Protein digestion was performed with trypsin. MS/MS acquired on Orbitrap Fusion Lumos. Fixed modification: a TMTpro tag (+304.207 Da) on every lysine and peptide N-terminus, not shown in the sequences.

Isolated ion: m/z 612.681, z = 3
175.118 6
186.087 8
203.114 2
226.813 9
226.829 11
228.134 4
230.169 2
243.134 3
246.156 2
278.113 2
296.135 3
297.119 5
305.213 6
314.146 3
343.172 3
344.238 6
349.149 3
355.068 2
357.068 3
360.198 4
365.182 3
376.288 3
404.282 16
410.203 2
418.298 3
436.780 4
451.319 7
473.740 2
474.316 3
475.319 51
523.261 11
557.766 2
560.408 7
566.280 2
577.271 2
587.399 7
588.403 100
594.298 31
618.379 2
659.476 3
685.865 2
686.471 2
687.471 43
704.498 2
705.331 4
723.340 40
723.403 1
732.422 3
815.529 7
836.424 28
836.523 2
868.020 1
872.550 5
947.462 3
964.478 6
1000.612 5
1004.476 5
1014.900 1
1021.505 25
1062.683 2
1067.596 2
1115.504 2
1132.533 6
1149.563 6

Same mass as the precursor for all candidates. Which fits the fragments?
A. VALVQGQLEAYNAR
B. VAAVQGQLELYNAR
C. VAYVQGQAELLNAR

Final answer: A, VALVQGQLEAYNAR. Matched b and y ions per candidate: 17 for A, 6 for B and 5 for C.

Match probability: 99%
Marked peaks:
ion	m/z
y1	175.118
int(QG)	186.087
int(VQ)	228.134
int(LE)	243.134
y2	246.156
int(YN)	278.113
whole tag	305.213
int(QGQ)	314.146
y3-NH3	343.172
int(AYN)	349.149
y3	360.198
a1	376.288
b1	404.282
y7-NH3 2+	410.203
y8-H2O 2+	473.740
b2	475.319
y4	523.261
a3	560.408
y10-H2O 2+	566.280
y5-NH3	577.271
b3	588.403
y5	594.298
a4	659.476
b4	687.471
y6-H2O	705.331
y6	723.340
b5	815.529
y7	836.424
b6	872.550
y8-NH3	947.462
y8	964.478
b7	1000.612
y9-NH3	1004.476
y9	1021.505
y10-NH3	1132.533
y10	1149.563